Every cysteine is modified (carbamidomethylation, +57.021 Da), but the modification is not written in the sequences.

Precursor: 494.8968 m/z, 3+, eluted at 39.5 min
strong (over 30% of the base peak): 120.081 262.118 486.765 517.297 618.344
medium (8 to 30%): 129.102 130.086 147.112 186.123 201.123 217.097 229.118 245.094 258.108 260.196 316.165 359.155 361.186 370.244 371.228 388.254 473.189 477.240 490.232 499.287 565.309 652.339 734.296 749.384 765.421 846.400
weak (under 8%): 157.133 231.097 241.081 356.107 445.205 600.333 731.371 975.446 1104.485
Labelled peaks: 120.081 (F immonium), 129.102 (y1-18), 130.086 (y1-17), 147.112 (y1), 201.123 (VE-28 internal), 229.118 (VE internal), 231.097 (TE internal), 245.094 (b2-17), 258.108 (EQ internal), 260.196 (y2), 262.118 (b2), 359.155 (TEQ internal), 361.186 (b3), 370.244 (y3-18), 371.228 (y3-17), 388.254 (y3), 473.189 (VEED internal), 490.232 (b4), 499.287 (y4-18), 517.297 (y4), 600.333 (y5-18), 618.344 (y5), 731.371 (y6-18), 734.296 (b6), 749.384 (y6), 846.400 (y7-18), 975.446 (y8-18), 1104.485 (y9-18)
Candidate sequences:
1. FNVEEDMTEQIK: 0.99
Elemental formula: C63H99N15O24S; Theoretical neutral mass: 1481.6708 Da; Precursor error: -1.5 ppm; Share of listed intensity explained: 77%; Protein match: S-adenosylmethionine-dependent nucleotide dehydratase RSAD2 (RSAD2, Q8WXG1); Residues: 227-238; Organism: Homo sapiens; Observed mass: 1481.669 Da; Residues whose order the peaks leave open: F1-N2, E5-D6

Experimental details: The sample was sourced from Homo sapiens. Protein digestion was performed with trypsin. Note that fragmentation was by HCD.